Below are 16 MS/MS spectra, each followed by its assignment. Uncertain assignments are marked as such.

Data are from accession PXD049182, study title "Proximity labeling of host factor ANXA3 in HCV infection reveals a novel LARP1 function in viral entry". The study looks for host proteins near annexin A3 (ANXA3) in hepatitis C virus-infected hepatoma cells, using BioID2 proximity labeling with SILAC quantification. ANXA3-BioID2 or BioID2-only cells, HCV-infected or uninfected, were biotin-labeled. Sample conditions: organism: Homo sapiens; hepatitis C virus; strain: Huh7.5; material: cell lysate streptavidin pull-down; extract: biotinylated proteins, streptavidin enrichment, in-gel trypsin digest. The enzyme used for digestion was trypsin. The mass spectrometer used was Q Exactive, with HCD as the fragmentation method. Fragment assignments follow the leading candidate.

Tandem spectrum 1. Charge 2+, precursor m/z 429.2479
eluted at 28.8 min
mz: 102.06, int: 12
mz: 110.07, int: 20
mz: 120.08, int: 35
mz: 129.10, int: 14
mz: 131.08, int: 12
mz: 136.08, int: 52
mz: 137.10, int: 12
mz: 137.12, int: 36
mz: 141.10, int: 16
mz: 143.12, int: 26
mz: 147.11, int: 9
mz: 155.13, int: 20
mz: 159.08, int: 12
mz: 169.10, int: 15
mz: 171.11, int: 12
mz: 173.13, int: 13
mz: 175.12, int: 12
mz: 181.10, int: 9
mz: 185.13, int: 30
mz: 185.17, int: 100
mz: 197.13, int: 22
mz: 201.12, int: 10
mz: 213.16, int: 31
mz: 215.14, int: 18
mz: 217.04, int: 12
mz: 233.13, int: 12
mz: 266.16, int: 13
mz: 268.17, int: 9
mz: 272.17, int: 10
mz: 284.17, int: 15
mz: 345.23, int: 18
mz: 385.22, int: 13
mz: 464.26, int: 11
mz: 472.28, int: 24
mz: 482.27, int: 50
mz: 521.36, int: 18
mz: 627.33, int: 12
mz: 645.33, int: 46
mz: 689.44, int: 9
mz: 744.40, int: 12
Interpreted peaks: 155.13 y1 +K[+8.0142], 284.17 y2 +E, 385.22 y3 +T, 482.27 y4 +P, 645.33 y5 +Y, 744.40 y6 +V, 213.16 b2 +IV, 137.12 y1-H2O, 266.16 y2-H2O, 464.26 y4-H2O, 627.33 y5-H2O, 185.17 a2, 102.06 imm. E, 136.08 imm. Y
Suggested sequence: IVYPTEK[+8.0142] [0.99]
Modified residues: a heavy SILAC label on K7 | Molecular formula: C34[13C]6H64N6[15N]2O12 | Error: +3.1 ppm | Matched intensity: 51%

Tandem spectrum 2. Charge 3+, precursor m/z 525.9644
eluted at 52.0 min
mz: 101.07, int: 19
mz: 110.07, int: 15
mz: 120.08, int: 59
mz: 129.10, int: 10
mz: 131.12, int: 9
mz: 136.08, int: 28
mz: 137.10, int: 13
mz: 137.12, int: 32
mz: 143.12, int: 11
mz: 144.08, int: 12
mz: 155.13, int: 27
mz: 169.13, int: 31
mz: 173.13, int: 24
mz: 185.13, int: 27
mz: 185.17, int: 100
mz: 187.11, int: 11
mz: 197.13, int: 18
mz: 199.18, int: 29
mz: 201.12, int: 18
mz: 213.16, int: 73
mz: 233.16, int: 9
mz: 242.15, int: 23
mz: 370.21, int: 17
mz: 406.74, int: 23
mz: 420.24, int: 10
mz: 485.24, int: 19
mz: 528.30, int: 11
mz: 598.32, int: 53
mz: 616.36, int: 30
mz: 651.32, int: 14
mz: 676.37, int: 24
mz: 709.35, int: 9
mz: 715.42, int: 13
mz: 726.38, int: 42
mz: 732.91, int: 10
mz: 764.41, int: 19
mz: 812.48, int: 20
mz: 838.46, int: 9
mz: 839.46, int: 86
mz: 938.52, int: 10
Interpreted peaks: 155.13 y1 +K[+8.0142], 616.36 y5, 715.42 y6 +V, 812.48 y7 +P, 406.74 y7^2, 651.32 b7, 764.41 b8 +L, 137.12 y1-H2O, 101.07 imm. Q, 110.07 imm. H, 120.08 imm. F
Suggested sequence: GGQTHLGLPVFNTVK[+8.0142] [0.90]
Modified residues: a heavy SILAC label on K15 | Molecular formula: C65[13C]6H114N18[15N]2O20 | Error: +3.4 ppm | Matched intensity: 27%

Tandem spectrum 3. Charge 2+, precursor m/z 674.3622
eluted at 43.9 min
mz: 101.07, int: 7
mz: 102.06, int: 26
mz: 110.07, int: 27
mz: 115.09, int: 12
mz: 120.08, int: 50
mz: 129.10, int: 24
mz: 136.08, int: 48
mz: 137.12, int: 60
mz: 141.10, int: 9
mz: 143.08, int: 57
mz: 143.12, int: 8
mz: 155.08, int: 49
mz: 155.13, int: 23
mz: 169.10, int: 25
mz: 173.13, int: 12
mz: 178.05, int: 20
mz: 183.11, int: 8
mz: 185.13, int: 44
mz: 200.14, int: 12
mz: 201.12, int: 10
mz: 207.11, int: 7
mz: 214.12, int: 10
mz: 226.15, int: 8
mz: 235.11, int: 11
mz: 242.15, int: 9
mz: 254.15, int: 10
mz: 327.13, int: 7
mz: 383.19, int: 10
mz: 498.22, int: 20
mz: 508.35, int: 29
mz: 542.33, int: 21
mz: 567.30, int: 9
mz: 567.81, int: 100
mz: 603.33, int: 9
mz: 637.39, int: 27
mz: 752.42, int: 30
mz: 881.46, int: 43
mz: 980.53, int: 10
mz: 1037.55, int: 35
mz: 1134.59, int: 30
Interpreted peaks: 185.13 y1 +R[+10.0083], 508.35 y4 +PLL, 637.39 y5 +E, 752.42 y6 +D, 881.46 y7 +E, 980.53 y8 +V, 1037.55 y9 +G, 1134.59 y10 +P, 567.81 y10^2, 603.33 y11^2 +A, 143.08 b2 +AA, 214.12 b3 +A, 115.09 a2, 141.10 int AP-CO, 155.08 int PG, 169.10 int AP, 254.15 int PGV, 383.19 int PGVE, 102.06 imm. E
Suggested sequence: AAAPGVEDEPLLR[+10.0083] [0.99]
Modified residues: a heavy SILAC label on R13 | Molecular formula: C52[13C]6H96N12[15N]4O20 | Error: +2.1 ppm | Matched intensity: 58%

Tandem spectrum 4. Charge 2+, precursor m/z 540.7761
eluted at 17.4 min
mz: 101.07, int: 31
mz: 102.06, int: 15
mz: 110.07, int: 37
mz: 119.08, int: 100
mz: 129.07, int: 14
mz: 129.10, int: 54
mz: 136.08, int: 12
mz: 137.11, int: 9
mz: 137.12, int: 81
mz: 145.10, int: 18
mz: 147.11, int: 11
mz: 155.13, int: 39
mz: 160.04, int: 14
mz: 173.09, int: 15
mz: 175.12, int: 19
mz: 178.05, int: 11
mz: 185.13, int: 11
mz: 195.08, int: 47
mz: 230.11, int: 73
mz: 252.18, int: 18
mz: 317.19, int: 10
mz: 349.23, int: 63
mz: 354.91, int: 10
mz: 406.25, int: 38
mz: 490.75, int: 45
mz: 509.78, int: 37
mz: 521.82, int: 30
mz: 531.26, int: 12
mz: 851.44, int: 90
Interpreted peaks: 155.13 y1 +K[+8.0142], 252.18 y2 +P, 349.23 y3 +P, 406.25 y4 +G, 851.44 y9, 230.11 b2 +TQ, 137.12 y1-H2O, 101.07 imm. Q, 102.06 imm. E
Suggested sequence: TQGSETAGPPK[+8.0142] [0.99]
Modified residues: a heavy SILAC label on K11 | Molecular formula: C38[13C]6H73N11[15N]2O18 | Error: +3.5 ppm | Matched intensity: 46%

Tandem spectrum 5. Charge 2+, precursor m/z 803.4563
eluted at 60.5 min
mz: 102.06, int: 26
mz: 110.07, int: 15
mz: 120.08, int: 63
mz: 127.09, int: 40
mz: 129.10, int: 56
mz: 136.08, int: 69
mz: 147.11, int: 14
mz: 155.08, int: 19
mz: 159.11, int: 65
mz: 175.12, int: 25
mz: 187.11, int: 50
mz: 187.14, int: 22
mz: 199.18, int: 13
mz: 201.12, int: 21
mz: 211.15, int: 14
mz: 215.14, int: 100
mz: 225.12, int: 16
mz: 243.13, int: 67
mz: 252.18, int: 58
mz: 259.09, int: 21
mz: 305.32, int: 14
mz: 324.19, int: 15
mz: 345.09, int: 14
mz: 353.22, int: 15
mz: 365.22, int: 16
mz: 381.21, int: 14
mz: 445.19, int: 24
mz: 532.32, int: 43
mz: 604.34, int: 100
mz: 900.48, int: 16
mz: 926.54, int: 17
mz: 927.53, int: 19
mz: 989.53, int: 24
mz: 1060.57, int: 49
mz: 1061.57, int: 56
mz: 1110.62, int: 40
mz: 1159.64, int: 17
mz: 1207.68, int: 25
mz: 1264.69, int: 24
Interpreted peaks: 252.18 y2 +PK[+8.0142], 353.22 y3 +T, 900.48 y8, 1110.62 y10 +PL, 1207.68 y11 +P, 604.34 y11^2, 1264.69 y12 +G, 243.13 b2 +EL, 225.12 b2-H2O, 324.19 b3-H2O, 381.21 b4-H2O, 989.53 b10-H2O, 102.06 a1, 215.14 a2, 127.09 int GP-CO, 155.08 int GP, 201.12 int TV, 211.15 int PL, 365.22 int GPPL, 120.08 imm. F
Suggested sequence: ELVGPPLAETVFTPK[+8.0142] [0.99]
Modified residues: a heavy SILAC label on K15 | Molecular formula: C69[13C]6H120N14[15N]2O22 | Error: +4.7 ppm | Matched intensity: 54%

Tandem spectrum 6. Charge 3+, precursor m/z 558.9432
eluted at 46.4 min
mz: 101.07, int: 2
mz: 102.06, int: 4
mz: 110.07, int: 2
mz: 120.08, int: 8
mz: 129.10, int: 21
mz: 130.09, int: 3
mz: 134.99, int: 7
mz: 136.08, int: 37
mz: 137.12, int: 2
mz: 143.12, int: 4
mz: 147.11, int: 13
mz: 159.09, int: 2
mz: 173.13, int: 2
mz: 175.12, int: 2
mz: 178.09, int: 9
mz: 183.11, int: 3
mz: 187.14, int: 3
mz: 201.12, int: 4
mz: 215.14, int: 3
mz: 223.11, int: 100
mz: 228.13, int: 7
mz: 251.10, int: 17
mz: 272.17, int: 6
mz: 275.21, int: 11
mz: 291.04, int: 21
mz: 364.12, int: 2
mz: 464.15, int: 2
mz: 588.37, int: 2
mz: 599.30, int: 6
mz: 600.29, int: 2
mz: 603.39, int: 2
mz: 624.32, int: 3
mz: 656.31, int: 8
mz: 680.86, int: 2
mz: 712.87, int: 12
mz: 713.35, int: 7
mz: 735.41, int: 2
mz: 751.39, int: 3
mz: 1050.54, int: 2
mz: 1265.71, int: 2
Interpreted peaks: 147.11 y1 +K, 275.21 y2 +K, 588.37 y5 +EAI, 751.39 y6 +M[+31.9898], 1050.54 y9 +DAI, 599.30 y10^2 +M[+15.9949], 656.31 y11^2 +N, 712.87 y12^2 +L, 251.10 b2 +SY, 129.10 y1-H2O, 130.09 y1-NH3, 624.32 y11-CH4SO^2, 223.11 a2, 228.13 int LN, 364.12 int M[+31.9898]EA, 102.06 imm. E, 136.08 imm. Y
Suggested sequence: SYLNM[+15.9949]DAIM[+31.9898]EAIKK [0.90]
Modified residues: oxidation on M5 and dioxidation on M9 | Molecular formula: C71H119N17O25S2 | Error: +4.4 ppm | Matched intensity: 71%

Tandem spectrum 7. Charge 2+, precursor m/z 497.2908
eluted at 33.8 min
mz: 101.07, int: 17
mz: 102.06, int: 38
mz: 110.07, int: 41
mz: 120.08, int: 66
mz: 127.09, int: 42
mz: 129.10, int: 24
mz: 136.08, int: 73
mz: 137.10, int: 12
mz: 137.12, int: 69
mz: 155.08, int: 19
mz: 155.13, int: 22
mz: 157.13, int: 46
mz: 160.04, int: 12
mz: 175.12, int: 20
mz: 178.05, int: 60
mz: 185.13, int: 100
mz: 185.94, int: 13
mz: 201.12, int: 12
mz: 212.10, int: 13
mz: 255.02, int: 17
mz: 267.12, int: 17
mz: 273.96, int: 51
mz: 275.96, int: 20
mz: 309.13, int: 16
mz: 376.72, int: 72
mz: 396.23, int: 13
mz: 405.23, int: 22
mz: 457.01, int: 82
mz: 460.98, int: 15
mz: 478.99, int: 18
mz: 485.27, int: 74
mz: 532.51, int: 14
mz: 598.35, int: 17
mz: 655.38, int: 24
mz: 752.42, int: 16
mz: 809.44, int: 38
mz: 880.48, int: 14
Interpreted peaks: 485.27 y5, 598.35 y6 +L, 655.38 y7 +G, 752.42 y8 +P, 376.72 y8^2, 405.23 y9^2 +G, 880.48 y10 +A, 185.13 b2 +IA, 396.23 b5 +GPG, 809.44 b10, 157.13 a2, 212.10 int GPG
Suggested sequence: IAGPGLGSGVR[+10.0083] [0.99]
Modified residues: a heavy SILAC label on R11 | Molecular formula: C36[13C]6H74N10[15N]4O13 | Error: +2.8 ppm | Matched intensity: 36%

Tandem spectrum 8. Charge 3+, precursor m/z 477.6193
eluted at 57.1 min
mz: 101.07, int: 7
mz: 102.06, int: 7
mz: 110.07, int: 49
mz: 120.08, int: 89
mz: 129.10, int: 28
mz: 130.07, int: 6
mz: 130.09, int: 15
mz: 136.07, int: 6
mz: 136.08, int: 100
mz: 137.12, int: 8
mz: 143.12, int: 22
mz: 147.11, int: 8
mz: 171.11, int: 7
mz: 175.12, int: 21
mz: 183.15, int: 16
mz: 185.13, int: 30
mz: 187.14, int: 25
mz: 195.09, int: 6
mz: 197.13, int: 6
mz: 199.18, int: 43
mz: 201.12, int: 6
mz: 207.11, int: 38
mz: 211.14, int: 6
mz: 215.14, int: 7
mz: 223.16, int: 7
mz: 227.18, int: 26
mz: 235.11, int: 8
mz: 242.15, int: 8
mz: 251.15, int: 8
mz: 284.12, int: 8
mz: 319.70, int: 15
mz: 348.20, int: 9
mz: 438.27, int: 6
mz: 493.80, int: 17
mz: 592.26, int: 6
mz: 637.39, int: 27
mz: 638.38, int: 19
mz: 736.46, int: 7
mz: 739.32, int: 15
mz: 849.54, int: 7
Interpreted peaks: 185.13 y1 +R[+10.0083], 637.39 y5, 736.46 y6 +V, 849.54 y7 +L, 493.80 y8^2 +H, 235.11 b2 +YA, 348.20 b6^2, 207.11 a2, 102.06 imm. E, 110.07 imm. H, 136.08 imm. Y
Suggested sequence: YAPLHLVPLIER[+10.0083] [0.99]
Modified residues: a heavy SILAC label on R12 | Molecular formula: C62[13C]6H109N13[15N]4O16 | Error: +2.8 ppm | Matched intensity: 40%

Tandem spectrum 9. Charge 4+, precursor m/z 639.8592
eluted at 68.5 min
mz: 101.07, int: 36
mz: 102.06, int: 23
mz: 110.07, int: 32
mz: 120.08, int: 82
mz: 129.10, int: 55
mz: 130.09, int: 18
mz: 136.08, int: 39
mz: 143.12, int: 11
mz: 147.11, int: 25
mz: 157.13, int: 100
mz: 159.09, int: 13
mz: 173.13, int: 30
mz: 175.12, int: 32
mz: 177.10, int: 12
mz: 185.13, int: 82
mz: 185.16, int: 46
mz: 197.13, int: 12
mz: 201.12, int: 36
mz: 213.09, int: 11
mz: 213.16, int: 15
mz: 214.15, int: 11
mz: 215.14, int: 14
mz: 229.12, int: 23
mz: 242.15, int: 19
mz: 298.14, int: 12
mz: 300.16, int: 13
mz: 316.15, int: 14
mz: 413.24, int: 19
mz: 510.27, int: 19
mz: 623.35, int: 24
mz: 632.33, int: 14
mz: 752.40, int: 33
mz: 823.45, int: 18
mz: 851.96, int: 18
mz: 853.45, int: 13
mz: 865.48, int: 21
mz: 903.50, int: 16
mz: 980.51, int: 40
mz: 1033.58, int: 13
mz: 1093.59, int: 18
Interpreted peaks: 147.11 y1 +K, 1033.58 y8, 823.45 y14^2, 851.96 y15^2 +G, 185.13 b2 +AL, 413.24 b4 +LD, 129.10 y1-H2O, 130.09 y1-NH3, 157.13 a2, 298.14 int LDS-H2O, 316.15 int LDS, 101.07 imm. Q, 102.06 imm. E, 110.07 imm. H
Suggested sequence: ALLDSLQLGPDSLTVHLIH[+57.0215]EVTK [0.15]; alternatively ALLDSLQLGPDSLTVH[+57.0215]LIHEVTK [0.15]; alternatively ALLDSLQLGPDSLTVHLIHE[+57.0215]VTK [0.05]
Positional isomers that this scan does not fully resolve.

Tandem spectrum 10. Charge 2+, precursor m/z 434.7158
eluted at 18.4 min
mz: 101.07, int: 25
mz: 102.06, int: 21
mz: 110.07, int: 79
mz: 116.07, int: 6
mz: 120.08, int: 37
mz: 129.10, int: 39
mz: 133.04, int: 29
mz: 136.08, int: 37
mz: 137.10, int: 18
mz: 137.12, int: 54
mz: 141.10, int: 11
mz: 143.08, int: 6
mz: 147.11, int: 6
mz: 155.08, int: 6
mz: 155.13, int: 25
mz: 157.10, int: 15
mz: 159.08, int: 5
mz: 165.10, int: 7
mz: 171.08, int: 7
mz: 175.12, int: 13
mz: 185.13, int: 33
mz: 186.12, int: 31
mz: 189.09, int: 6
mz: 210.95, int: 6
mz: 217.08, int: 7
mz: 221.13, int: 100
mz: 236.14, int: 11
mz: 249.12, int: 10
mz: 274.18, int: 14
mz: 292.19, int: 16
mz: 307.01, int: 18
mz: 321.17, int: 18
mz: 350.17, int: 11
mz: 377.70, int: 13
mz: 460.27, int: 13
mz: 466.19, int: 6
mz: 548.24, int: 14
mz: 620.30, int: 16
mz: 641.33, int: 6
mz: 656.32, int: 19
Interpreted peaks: 155.13 y1 +K[+8.0142], 292.19 y2 +H, 460.27 y4 +PA, 620.30 y5 +C[+57.0215], 249.12 b2 +TF, 137.12 y1-H2O, 274.18 y2-H2O, 221.13 a2, 466.19 int C[+57.0215]PAH, 110.07 imm. H, 120.08 imm. F, 133.04 imm. C(cam)
Suggested sequence: TFC[+57.0215]PAHK[+8.0142] [0.65]

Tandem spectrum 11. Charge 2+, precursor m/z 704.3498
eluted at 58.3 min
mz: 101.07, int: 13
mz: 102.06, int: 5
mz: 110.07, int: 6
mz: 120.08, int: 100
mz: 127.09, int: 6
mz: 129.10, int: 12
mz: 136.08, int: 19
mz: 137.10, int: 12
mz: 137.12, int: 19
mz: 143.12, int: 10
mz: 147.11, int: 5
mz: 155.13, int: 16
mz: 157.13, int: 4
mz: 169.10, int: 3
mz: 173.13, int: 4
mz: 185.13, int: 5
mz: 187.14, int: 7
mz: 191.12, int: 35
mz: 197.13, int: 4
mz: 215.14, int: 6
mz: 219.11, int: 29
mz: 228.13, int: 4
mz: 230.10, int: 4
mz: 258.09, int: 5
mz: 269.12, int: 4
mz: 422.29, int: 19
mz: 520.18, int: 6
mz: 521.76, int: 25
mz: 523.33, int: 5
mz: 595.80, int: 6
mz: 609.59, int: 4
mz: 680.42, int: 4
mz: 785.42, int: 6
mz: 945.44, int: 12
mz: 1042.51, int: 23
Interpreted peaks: 155.13 y1 +K[+8.0142], 422.29 y4 +PAV, 523.33 y5 +T, 785.42 y7 +FD, 1042.51 y9 +PC[+57.0215], 521.76 y9^2, 219.11 b2 +AF, 137.12 y1-H2O, 191.12 a2, 169.10 int PA, 230.10 int PC[+57.0215]-CO, 258.09 int PC[+57.0215], 520.18 int PC[+57.0215]FD, 120.08 imm. F
Suggested sequence: AFFPC[+57.0215]FDTPAVK[+8.0142] [0.99]
Modified residues: carbamidomethylation on C5 and a heavy SILAC label on K12 | Molecular formula: C61[13C]6H94N12[15N]2O17S | Error: +4.7 ppm | Matched intensity: 66%

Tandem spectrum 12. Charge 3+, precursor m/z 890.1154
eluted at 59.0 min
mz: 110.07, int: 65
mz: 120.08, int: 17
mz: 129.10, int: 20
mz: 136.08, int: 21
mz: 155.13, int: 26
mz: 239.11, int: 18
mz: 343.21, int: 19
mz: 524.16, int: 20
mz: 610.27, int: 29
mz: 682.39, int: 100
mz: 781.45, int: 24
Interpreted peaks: 155.13 y1 +K[+8.0142], 343.21 y3 +ST, 682.39 y6 +PLE, 781.45 y7 +V, 610.27 b10^2, 524.16 b4-H2O, 110.07 imm. H
Suggested sequence: EC[+57.0215]HDPSDR[+10.0083]LVPELDTIVPLESTK[+8.0142] [0.60]

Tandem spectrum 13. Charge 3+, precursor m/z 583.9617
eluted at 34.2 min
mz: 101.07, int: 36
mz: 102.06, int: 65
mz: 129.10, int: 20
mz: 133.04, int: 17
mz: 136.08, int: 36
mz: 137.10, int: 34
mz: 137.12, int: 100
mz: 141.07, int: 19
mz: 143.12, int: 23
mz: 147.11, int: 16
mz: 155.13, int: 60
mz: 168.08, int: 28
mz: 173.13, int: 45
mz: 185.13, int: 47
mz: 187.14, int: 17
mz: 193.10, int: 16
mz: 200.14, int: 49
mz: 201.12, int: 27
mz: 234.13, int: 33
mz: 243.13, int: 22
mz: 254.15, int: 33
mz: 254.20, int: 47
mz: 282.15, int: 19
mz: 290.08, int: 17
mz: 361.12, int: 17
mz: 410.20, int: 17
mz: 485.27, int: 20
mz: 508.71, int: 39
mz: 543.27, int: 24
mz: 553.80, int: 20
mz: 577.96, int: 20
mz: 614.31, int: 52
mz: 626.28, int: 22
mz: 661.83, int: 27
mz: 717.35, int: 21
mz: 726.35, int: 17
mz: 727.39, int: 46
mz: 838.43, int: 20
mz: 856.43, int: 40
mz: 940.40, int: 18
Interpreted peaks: 155.13 y1 +K[+8.0142], 254.20 y2 +V, 543.27 y4 +C[+57.0215]E, 614.31 y5 +A, 727.39 y6 +L, 856.43 y7 +E, 553.80 y9^2 +NK[+8.0142], 661.83 y11^2 +TD, 726.35 y12^2 +E, 137.12 y1-H2O, 838.43 y7-H2O, 717.35 y12-H2O^2, 168.08 b2-H2O, 282.15 b3-NH3, 410.20 b4-H2O, 626.28 b6-H2O, 101.07 a1, 577.96 parent-H2O^3, 185.13 int LA, 243.13 int LE, 290.08 int C[+57.0215]E, 361.12 int AC[+57.0215]E, 102.06 imm. E, 133.04 imm. C(cam)
Suggested sequence: QGLETDNK[+8.0142]ELAC[+57.0215]EVK[+8.0142] [0.99]
Modified residues: a heavy SILAC label on K8, carbamidomethylation on C12 and a heavy SILAC label on K15 | Molecular formula: C59[13C]12H120N16[15N]4O28S | Error: +2.7 ppm | Matched intensity: 64%

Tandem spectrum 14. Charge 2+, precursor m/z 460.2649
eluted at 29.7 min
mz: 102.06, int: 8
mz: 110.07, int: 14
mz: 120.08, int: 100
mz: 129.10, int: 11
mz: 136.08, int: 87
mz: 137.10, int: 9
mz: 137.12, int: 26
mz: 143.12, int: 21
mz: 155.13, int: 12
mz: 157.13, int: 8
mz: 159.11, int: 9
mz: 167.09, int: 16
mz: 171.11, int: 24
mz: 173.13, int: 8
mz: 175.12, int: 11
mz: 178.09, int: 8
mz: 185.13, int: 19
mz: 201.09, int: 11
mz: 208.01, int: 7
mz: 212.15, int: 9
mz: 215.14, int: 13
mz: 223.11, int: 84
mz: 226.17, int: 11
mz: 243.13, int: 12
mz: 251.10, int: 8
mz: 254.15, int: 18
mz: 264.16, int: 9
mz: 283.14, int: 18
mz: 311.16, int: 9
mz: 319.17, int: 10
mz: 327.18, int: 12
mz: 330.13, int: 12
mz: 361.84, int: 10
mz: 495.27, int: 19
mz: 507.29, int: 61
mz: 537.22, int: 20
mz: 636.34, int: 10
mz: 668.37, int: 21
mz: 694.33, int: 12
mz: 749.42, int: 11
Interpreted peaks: 185.13 y1 +R[+10.0083], 507.29 y5, 254.15 y5^2, 636.34 y6 +E, 749.42 y7 +I, 171.11 b2 +VA, 143.12 a2, 102.06 imm. E
Suggested sequence: VAIEPGAPR[+10.0083] [0.98]
Modified residues: a heavy SILAC label on R9 | Molecular formula: C34[13C]6H68N8[15N]4O12 | Error: -1.1 ppm | Matched intensity: 22%

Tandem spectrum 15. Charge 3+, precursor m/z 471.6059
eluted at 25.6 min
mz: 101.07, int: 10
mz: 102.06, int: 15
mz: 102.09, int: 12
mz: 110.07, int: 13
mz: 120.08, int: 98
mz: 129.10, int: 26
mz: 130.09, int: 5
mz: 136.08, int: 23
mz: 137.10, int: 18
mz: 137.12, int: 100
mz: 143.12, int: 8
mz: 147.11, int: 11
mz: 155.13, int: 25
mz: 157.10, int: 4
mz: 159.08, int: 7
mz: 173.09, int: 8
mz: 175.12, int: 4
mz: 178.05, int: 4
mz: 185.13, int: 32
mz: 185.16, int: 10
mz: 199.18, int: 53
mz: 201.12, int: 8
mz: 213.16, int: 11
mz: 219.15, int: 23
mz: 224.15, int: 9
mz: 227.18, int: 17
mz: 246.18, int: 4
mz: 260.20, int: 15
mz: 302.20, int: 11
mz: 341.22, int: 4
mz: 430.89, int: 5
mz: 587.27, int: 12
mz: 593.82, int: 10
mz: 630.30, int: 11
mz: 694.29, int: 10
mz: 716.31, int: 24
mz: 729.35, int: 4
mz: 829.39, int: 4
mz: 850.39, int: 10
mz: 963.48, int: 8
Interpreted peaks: 185.13 y1 +R[+10.0083], 341.22 y3 +GV, 850.39 y7, 963.48 y8 +I, 593.82 y10^2 +SK[+8.0142], 227.18 b2 +II, 199.18 a2, 102.06 imm. E, 110.07 imm. H
Suggested sequence: IISK[+8.0142]IENHEGVR[+10.0083] [0.55]

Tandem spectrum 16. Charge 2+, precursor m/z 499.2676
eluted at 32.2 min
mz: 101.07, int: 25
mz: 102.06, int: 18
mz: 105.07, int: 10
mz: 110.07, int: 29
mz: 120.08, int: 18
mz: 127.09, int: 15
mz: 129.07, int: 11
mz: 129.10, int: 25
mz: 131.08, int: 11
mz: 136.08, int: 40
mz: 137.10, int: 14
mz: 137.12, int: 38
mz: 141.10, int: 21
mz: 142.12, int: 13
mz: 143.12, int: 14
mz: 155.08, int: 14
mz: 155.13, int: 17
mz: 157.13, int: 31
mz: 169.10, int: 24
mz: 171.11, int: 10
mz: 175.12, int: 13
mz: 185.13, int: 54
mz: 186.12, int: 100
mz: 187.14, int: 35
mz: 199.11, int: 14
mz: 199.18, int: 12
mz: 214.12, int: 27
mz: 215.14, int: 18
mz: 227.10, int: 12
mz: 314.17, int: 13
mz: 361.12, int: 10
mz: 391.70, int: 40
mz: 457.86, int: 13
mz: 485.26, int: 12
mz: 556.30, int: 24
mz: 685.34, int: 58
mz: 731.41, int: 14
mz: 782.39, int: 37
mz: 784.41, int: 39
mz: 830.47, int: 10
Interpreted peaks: 155.13 y1 +K[+8.0142], 485.26 y4 +C[+57.0215]LG, 685.34 y6 +AE, 784.41 y7 +V, 214.12 b2 +NV, 137.12 y1-H2O, 186.12 a2, 361.12 int AEC[+57.0215], 102.06 imm. E
Suggested sequence: NVVAEC[+57.0215]LGK[+8.0142] [0.98]
Modified residues: carbamidomethylation on C6 and a heavy SILAC label on K9 | Molecular formula: C35[13C]6H72N10[15N]2O14S | Error: +5.3 ppm | Matched intensity: 33%